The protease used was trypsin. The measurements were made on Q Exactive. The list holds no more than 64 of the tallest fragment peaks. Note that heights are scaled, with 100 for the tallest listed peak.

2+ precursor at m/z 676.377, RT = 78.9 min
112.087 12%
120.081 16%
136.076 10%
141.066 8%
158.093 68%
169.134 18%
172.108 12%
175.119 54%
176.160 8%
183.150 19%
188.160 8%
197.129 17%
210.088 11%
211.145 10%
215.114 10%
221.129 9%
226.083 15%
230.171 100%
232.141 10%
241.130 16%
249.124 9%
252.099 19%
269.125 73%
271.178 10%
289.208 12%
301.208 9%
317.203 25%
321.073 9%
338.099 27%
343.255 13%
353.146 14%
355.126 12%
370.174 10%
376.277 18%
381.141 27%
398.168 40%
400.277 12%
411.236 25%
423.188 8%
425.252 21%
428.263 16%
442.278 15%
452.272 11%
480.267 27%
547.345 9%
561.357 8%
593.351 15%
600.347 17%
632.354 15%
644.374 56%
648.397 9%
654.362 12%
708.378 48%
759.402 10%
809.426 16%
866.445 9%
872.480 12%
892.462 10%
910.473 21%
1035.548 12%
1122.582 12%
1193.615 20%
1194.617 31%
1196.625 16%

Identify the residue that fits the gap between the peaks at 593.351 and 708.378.
Gap of 115.027 observed, consistent with residue mass 115.027 for aspartate (D).

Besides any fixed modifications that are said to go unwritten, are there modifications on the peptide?
Yes. Modification(s): a TMT 6/10/11-plex tag on the N-terminus.

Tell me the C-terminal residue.
R, that is, arginine.

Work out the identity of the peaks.
y1 +R	175.119
y2 +G	232.141
y4 +PL	442.278
y6 +TT	644.374
y7 +D	759.402
y8 +I	872.480
y9 +Y	1035.548
b1 +[TMT6plex]-S	317.203
b2 +Y	480.267
b3 +I	593.351
b4 +D	708.378
b5 +T	809.426
b6 +T	910.473
y1-17	158.093
y2-17	215.114
y4-17	425.252
b6-18	892.462
a1	289.208
a2	452.272
immonium R-17	112.087
immonium Y	136.076
tag ion	230.171

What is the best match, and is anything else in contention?
1. [TMT6plex]-SYIDTTPLGR (almost certain)

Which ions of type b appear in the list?
b1, b2, b3, b4, b5 and b6.

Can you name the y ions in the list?
y1, y2, y4, y6, y7, y8 and y9.